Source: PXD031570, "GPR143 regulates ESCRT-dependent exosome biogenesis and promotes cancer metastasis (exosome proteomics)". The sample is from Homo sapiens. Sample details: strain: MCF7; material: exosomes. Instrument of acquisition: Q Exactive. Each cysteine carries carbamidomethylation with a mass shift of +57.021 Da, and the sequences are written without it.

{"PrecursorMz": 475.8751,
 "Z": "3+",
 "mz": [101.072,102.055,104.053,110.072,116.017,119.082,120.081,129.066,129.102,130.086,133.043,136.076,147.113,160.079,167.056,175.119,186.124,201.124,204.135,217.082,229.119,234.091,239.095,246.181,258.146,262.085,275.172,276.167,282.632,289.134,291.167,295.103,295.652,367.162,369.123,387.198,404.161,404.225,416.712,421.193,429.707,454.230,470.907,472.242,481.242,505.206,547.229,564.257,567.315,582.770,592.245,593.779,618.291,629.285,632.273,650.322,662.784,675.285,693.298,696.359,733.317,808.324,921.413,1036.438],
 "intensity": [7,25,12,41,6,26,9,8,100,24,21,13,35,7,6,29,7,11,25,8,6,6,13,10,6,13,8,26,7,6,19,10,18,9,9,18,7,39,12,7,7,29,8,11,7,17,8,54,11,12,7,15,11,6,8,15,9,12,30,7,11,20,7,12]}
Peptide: TCKDIDECQTR, 99%
Modifications: only the fixed ones
Formula: C54H92N18O23S2
Calculated mass: 1424.6024 Da
Explained intensity: 42%
Species: Homo sapiens
Peak labels: 175.119 [y(1)], 276.167 [y(2)], 404.225 [y(3)], 564.257 [y(4)], 282.632 [y(4) 2+], 693.298 [y(5)], 808.324 [y(6)], 921.413 [y(7)], 1036.438 [y(8)], 582.770 [y(9) 2+], 662.784 [y(10) 2+], 262.085 [b(2)], 505.206 [b(4)], 618.291 [b(5)], 733.317 [b(6)], 367.162 [b(6) 2+], 387.198 [y(3)-NH3], 547.229 [y(4)-NH3], 675.285 [y(5)-H2O], 234.091 [a(2)], 404.161 [CKD internal], 472.242 [KDID internal], 101.072 [imm(Q)], 102.055 [imm(E)], 133.043 [imm(C(cam))]